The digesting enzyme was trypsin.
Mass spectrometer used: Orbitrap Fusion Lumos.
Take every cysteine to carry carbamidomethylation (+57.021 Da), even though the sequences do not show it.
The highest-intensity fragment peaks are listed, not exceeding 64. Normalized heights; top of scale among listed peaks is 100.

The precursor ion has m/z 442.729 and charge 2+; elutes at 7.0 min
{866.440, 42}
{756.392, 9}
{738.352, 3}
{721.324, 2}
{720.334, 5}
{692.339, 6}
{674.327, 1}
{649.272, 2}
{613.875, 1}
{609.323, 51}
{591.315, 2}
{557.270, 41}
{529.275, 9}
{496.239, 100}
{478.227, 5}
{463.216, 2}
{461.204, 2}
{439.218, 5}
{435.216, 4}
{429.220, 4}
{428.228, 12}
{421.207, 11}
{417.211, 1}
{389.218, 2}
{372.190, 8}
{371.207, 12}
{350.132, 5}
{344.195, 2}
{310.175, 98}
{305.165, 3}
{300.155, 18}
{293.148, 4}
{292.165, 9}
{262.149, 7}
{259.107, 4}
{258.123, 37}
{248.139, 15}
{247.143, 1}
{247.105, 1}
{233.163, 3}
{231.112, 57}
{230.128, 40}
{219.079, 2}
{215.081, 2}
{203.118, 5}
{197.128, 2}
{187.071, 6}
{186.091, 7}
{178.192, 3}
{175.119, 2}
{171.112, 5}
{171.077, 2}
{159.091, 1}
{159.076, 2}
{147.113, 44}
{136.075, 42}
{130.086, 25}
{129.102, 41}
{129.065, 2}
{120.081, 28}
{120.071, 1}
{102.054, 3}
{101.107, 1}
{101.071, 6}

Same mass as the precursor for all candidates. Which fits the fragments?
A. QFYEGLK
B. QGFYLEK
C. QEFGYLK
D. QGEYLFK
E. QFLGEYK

The answer is E.

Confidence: very strong, 99%
Annotation:
a1: 101.071
Imm-K: 101.107
Imm-E: 102.054
Imm-F: 120.081
y1-18: 129.102
y1-17: 130.086
Imm-Y: 136.075
y1: 147.113
int. GE-28: 159.076
int. LG: 171.112
int. GE: 187.071
a2: 248.139
b2-18: 258.123
b2-17: 259.107
y2-18: 292.165
y2-17: 293.148
int. LGE: 300.155
y5^2+: 305.165
y2: 310.175
int. GEY: 350.132
b3-18: 371.207
b3-17: 372.190
b3: 389.218
y3-18: 421.207
b4-18: 428.228
y3: 439.218
int. LGEY: 463.216
y4-18: 478.227
y4: 496.239
b5-18: 557.270
y5-18: 591.315
y5: 609.323
b6-18: 720.334
b6-17: 721.324
y6: 756.392